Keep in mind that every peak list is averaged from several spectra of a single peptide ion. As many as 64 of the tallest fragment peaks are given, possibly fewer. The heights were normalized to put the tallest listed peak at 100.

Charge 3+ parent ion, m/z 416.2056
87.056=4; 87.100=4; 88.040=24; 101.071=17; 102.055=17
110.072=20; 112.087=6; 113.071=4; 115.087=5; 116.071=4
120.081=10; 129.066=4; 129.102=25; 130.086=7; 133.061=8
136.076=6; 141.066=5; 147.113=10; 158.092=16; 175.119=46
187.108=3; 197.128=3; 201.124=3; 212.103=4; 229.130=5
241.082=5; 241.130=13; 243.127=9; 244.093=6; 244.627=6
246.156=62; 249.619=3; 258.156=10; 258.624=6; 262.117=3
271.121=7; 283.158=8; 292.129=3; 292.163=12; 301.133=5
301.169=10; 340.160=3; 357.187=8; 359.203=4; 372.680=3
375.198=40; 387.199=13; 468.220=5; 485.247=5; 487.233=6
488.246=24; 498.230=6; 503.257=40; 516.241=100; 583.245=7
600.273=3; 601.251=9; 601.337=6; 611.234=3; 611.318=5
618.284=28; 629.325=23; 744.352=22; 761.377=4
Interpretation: TREELDQEAR
Reliability: 99%
Modifications: none
Chemical formula: C49H83N17O21
Matched intensity: 72%
Bonds covered: 8 of 9
Taxon: Escherichia coli
Order not shown by the fragments: T1-R2
Fragment ions: 88.040 (immonium D) | 101.071 (immonium Q) | 102.055 (immonium E) | 112.087 (immonium R-NH3) | 158.092 (y1-NH3) | 175.119 (y1) | 229.130 (y2-NH3) | 241.130 (b2-NH3) | 243.127 (y4-H2O^2) | 244.093 (internal DQ) | 246.156 (y2) | 249.619 (b4-H2O^2) | 258.156 (b2) | 258.624 (b4^2) | 301.133 (y5-NH3^2) | 357.187 (y3-H2O) | 359.203 (a3) | 372.680 (b6^2) | 375.198 (y3) | 387.199 (b3) | 485.247 (y4-H2O) | 488.246 (a4) | 498.230 (b4-H2O) | 503.257 (y4) | 516.241 (b4) | 600.273 (y5-H2O) | 601.337 (a5) | 611.318 (b5-H2O) | 618.284 (y5) | 629.325 (b5) | 744.352 (b6)

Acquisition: The sample material stems from Escherichia coli. The data were collected using HCD fragmentation.